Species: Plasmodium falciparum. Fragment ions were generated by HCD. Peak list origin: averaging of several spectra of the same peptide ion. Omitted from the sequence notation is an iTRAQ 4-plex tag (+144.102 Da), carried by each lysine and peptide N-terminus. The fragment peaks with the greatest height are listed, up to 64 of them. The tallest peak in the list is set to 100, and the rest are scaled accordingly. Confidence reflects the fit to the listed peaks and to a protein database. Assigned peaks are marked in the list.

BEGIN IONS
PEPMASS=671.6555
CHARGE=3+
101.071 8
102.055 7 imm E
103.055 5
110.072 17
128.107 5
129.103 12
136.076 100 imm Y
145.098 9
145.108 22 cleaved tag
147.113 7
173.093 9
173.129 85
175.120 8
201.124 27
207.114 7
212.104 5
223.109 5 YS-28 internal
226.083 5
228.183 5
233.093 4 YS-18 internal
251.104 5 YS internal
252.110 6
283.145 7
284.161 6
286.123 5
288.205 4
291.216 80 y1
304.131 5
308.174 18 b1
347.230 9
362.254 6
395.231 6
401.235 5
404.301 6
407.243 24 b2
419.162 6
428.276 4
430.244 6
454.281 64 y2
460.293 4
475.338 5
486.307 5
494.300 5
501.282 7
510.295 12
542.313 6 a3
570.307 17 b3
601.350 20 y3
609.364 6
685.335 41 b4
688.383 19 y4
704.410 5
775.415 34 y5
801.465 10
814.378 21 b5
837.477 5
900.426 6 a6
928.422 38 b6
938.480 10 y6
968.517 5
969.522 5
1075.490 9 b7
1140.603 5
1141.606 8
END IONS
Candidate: YVYDENFYSSFYK
Probability: 99%
Modified residues: only the fixed ones
Chemical formula: C92[13C]6H129N17[15N]2O27
Calculated monoisotopic mass: 2011.9447 Da
Intensity explained: 59%
Bond coverage: 12 of 12